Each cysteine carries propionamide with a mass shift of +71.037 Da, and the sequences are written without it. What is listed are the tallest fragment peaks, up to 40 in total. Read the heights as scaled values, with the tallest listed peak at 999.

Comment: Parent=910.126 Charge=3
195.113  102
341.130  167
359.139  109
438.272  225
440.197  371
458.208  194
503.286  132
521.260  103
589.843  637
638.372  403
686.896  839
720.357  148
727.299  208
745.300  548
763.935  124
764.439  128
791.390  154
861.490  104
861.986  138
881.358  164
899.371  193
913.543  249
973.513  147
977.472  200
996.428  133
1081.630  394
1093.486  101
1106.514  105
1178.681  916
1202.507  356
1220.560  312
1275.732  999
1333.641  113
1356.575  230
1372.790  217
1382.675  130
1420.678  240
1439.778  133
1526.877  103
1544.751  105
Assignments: 195.113: int(PP); 341.130: b3-18; 359.139: b3; 440.197: b4-18; 458.208: b4; 503.286: y4; 589.843: y11(2+); 638.372: y12(2+); 686.896: y13(2+); 763.935: y15(2+); 764.439: y15(2+) iso1; 913.543: y8; 1081.630: y10; 1178.681: y11; 1202.507: b11; 1275.732: y12; 1356.575: b13; 1372.790: y13; 1526.877: y15
Candidate: CPSVPTTENSDPGPPPPAPTLVINEK
Confidence: 90%
Modified residues: only the fixed ones | Elemental formula: C119H190N30O41S | Monoisotopic mass: 2727.3425 Da | Cleavages seen: 9 of 25 | Order not shown by the fragments: C1-S3, P5-D11, P12-G13, P17-A18, P19-V22, I23-K26

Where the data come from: The sample is from Homo sapiens. Proteins were subjected to digestion with trypsin. Spectra were recorded on Q Exactive HF using HCD fragmentation.